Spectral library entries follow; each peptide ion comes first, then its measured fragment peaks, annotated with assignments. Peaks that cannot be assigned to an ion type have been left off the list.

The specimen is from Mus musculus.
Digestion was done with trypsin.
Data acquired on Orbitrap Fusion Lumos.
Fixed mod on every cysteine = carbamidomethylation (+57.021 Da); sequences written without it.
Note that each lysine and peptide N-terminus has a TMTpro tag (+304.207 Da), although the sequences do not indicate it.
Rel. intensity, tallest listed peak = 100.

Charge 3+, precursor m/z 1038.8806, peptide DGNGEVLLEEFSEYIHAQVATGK
110.071 80 imm. H
120.080 45 imm. F
136.075 41 imm. Y
305.214 82 intact tag
420.240 23 b1
451.319 99 y1
508.340 32 y2
609.387 36 y3
648.327 15 b4
680.425 53 y4
777.367 89 b5
779.493 26 y5
876.436 100 b6
907.549 17 y6
978.588 28 y7
989.521 71 b7
1102.603 43 b8
1115.644 18 y8
1203.647 39 a9
1231.645 17 b9
1360.688 17 b10
Confidence in the match: secure, 99%

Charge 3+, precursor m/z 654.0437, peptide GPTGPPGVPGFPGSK
120.081 19 imm. F
155.081 39 int(GP)
252.134 10 int(GPP)
254.147 3 int(PGV)
302.150 10 int(PGF)
305.214 22 intact tag
309.155 4 int(GPPG)
362.235 16 b1
451.319 45 y1
532.341 3 a3
538.351 15 y2
542.326 12 b3-H2O
560.338 25 b3
595.373 29 y3
599.346 10 b4-H2O
617.357 87 b4
674.414 8 y4-H2O
692.425 100 y4
714.409 13 b5
811.462 7 b6
839.492 3 y5
840.490 6 a7
868.482 43 b7
896.514 3 y6
939.555 18 a8
967.550 21 b8
993.565 19 y7
Confidence in the match: secure, 99%

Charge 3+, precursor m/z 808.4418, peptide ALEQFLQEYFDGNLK
120.080 39 imm. F
136.075 16 imm. Y
230.113 4 int(EQ-CO)
240.097 6 int(EQ-H2O)
242.149 8 int(LQ)
258.108 14 int(EQ)
263.102 3 int(FD)
305.214 18 intact tag
348.256 3 a1
371.192 4 int(LEQ)
376.251 16 b1
389.218 2 int(QFL)
421.170 3 int(QEY)
451.319 77 y1
489.335 21 b2
564.403 21 y2
590.382 3 a3
618.377 41 b3
661.415 3 y3-NH3
678.445 6 y3
718.441 11 y4-NH3
728.425 2 b4-H2O
735.467 18 y4
746.435 100 b4
833.467 5 y5-NH3
850.493 18 y5
865.508 13 a5
875.491 2 b5-H2O
876.476 4 b5-NH3
893.503 78 b5
978.592 3 a6
980.537 3 y6-NH3
997.561 14 y6
1006.586 30 b6
1134.645 8 b7
1160.624 7 y7
1263.688 17 b8
1289.665 2 y8
Confidence in the match: secure, 99%